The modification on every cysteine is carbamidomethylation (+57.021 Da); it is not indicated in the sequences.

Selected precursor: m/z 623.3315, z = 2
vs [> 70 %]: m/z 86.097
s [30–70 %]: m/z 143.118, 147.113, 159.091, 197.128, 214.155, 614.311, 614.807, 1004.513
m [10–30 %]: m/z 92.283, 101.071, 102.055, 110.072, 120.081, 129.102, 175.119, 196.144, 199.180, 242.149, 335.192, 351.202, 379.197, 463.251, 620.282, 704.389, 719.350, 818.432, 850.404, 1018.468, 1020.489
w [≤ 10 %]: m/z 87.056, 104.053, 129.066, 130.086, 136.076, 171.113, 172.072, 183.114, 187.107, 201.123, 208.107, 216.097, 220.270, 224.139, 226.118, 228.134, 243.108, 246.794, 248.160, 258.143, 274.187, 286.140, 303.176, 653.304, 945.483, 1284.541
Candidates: {"QIWNQIQSTK": "99%"}
Chemical formula: C55H88N16O17
Calculated mass: 1244.6513 Da
Intensity explained: 44%
Bond coverage: 7 of 9
Neutral mass: 1244.648 Da
Peak identities: [(147.113, "y1+"), (248.160, "y2+"), (335.192, "y3+"), (463.251, "y4+"), (704.389, "y6+"), (818.432, "y7+"), (1004.513, "y8+"), (242.149, "b2+"), (129.102, "y1-H2O+"), (130.086, "y1-NH3+"), (224.139, "b2-H2O+"), (653.304, "b5-NH3+"), (101.071, "a1+"), (214.155, "a2+"), (216.097, "internal-QS"), (243.108, "internal-NQ"), (86.097, "imm(L/I)"), (87.056, "imm(N)"), (159.091, "imm(W)")]

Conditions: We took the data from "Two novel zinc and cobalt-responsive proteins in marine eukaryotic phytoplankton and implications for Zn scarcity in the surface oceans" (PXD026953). The sample: organism: Thalassiosira pseudonana; strain: CCMP1335; material: whole cells; treatment: zinc added (no cobalt); time: log phase; medium: EDTA-buffered trace metal seawater medium. Digestion of the proteins employed trypsin. Analysis was carried out on Q Exactive.